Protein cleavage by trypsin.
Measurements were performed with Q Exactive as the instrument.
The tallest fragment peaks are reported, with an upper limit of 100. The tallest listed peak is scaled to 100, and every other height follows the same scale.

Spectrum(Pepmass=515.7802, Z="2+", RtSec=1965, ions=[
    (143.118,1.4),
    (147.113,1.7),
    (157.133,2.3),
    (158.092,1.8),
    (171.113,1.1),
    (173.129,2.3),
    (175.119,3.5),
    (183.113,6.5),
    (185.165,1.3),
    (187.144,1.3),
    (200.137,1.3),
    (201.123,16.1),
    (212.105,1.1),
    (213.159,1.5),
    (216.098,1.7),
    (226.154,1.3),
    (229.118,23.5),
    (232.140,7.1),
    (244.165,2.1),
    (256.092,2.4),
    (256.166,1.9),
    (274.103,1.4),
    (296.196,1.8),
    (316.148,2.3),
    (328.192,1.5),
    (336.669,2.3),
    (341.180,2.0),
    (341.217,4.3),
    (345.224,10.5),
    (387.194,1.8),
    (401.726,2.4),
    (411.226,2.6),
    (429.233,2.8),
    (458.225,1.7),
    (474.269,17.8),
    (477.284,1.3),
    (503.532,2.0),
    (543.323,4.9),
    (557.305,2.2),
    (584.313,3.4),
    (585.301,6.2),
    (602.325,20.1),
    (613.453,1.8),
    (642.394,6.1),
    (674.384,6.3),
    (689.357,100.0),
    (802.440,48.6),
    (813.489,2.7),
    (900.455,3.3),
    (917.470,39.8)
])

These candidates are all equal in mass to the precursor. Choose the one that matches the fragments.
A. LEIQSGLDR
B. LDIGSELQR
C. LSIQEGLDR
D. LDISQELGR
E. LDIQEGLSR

Option D, LDISQELGR.

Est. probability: 99%
Matched peaks:
ion	m/z
y6	689.36
y7	802.44
y8	917.47
b2	229.12
y5	602.33
y4	474.27
a2	201.12
y3	345.22
y2	232.14
y5-NH3	585.30
y1	175.12
y5-H2O	584.31
b4	429.23
b4-H2O	411.23
y7²⁺	401.73
DIS internal	316.15
y6-NH3²⁺	336.67
y1-NH3	158.09
SQ internal	216.10
ISQE internal	458.23
LG-CO internal	143.12
LG internal	171.11